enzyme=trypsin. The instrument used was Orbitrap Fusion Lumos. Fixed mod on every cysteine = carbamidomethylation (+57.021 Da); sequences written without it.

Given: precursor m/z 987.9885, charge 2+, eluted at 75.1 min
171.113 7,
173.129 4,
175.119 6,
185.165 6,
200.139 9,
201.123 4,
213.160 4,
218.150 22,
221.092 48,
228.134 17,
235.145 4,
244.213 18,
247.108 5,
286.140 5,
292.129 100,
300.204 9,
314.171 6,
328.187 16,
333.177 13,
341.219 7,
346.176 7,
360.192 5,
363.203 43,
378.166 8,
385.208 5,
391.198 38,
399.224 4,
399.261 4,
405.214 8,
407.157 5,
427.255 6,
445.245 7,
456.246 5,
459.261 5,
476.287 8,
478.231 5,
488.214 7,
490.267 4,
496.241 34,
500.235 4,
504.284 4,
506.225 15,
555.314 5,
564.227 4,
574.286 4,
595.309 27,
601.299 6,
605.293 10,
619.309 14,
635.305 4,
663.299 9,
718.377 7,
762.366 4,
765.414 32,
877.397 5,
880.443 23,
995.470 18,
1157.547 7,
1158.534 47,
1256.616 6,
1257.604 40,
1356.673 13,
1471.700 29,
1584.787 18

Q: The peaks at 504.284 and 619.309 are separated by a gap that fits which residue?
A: With a residue mass of 115.027, aspartate (D) matches the gap of 115.025.

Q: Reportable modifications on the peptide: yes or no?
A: Yes. Modification list: deamidation on N11.

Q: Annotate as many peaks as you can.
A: {"218.150": "y2", "333.177": "y3", "496.241": "y4", "595.309": "y5", "765.414": "y7", "880.443": "y8", "995.470": "y9", "1158.534": "y10", "1257.604": "y11", "1356.673": "y12", "1471.700": "y13", "1584.787": "y14", "221.092": "b2", "292.129": "b3", "391.198": "b4", "504.284": "b5", "619.309": "b6", "718.377": "b7", "200.139": "y2-H2O", "201.123": "y2-NH3", "478.231": "y4-H2O", "601.299": "b6-H2O", "363.203": "a4", "476.287": "a5", "171.113": "internal-AV", "185.165": "internal-VI-CO", "213.160": "internal-VI", "228.134": "internal-GAV", "286.140": "internal-N(deam)GI", "314.171": "internal-DVV", "328.187": "internal-VID", "341.219": "internal-GAVI", "378.166": "internal-VYD", "385.208": "internal-N(deam)GIV", "399.224": "internal-AVID", "427.255": "internal-VIDV"}

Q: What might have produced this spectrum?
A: YGAVIDVVYDN(deam)GIVYDAK
Probability correct: 99%
Next best: none

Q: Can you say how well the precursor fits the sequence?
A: Computed m/z 987.9884, giving +0.1 ppm error.

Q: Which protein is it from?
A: 60S acidic ribosomal protein P0 (EHI_090400, B1N2Z3), residues 192 to 209.

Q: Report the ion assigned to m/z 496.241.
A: The peak at m/z 496.241 is the ion y4, which here means the last 4 residues (YDAK), charge 1+.

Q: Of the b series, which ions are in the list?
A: b2, b3, b4, b5, b6 and b7.